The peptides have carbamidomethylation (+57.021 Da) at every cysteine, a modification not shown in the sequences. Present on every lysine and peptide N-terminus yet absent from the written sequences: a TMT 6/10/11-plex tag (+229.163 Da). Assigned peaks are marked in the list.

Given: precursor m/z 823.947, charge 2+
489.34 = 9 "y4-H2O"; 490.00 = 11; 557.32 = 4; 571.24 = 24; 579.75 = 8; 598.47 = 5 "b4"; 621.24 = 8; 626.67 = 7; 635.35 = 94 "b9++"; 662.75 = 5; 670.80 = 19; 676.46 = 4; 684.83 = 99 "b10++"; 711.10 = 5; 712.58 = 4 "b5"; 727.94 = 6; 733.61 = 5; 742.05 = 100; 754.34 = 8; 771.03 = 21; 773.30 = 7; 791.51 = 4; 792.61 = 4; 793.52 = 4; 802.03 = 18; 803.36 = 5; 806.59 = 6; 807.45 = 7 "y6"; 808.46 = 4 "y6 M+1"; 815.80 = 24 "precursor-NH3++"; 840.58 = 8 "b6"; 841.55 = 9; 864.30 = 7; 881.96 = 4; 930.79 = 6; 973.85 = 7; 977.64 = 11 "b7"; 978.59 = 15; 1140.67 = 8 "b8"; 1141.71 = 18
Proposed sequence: AALLNQHYQVNF
Match confidence: very high
Other possibilities: none in contention
Modifications: only the fixed ones
Monoisotopic mass: 1645.8779 Da
Explained intensity: 44%
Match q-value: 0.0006
Protein: Bifunctional glutamate/proline--tRNA ligase (EPRS1, P07814)
Protein positions: 217-228
Organism: Homo sapiens
Precursor neutral mass: 1645.879 Da
Specificity: one end was not made by the enzyme

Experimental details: Sampled organism(s): Homo sapiens. Conditions of this sample: run type: fraction series; strain: Jurkat; material: cells; health: T-cell acute lymphoblastic leukemia cell line; time: 4 hours; tmt channels: vehicle (DMSO) x3, ALV1 1 µM, ALV2 1 µM; fraction: 8. Proteolytic enzyme: trypsin. The spectra come from Orbitrap Fusion Lumos, and fragmentation was by CID. The fragment scans are low resolution (about ±0.5 m/z).